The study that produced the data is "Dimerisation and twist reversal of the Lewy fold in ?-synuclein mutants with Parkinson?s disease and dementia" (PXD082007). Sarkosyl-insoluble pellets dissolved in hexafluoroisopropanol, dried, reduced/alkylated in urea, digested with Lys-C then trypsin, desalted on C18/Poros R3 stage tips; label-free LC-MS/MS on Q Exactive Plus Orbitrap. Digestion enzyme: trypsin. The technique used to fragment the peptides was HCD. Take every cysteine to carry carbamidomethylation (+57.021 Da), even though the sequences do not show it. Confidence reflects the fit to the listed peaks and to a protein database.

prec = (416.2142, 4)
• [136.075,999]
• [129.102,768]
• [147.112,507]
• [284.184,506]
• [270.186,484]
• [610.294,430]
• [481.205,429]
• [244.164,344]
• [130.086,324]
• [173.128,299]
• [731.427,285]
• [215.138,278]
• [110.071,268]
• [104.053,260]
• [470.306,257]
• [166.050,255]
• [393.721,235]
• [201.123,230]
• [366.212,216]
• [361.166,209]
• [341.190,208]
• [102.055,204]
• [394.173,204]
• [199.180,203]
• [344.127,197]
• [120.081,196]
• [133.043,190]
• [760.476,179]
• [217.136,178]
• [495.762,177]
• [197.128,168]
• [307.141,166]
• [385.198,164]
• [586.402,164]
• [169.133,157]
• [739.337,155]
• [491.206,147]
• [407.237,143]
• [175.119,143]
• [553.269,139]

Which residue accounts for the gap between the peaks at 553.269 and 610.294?
The distance between the peaks is 57.025, which fits the residue mass of glycine (G), 57.021.

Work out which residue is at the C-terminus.
Lysine, symbol K.

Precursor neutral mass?
1660.828 Da = 4 × (m/z − 1.00728).

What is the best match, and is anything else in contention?
LLRSPPQMEGPDHGK (prob. 99%)

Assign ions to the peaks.
102.055 (immonium E); 104.053 (immonium M); 110.071 (immonium H); 129.102 (y1-H2O); 130.086 (y1-NH3); 147.112 (y1); 199.180 (a2); 284.184 (b5(2+)); 341.190 (y3); 361.166 (y7-H2O(2+)); 470.306 (b4); 491.206 (y9-NH3(2+)); 553.269 (y5); 610.294 (y6); 739.337 (y7)

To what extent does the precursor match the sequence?
Referenced to the computed m/z of 416.2162, the error is -4.7 ppm.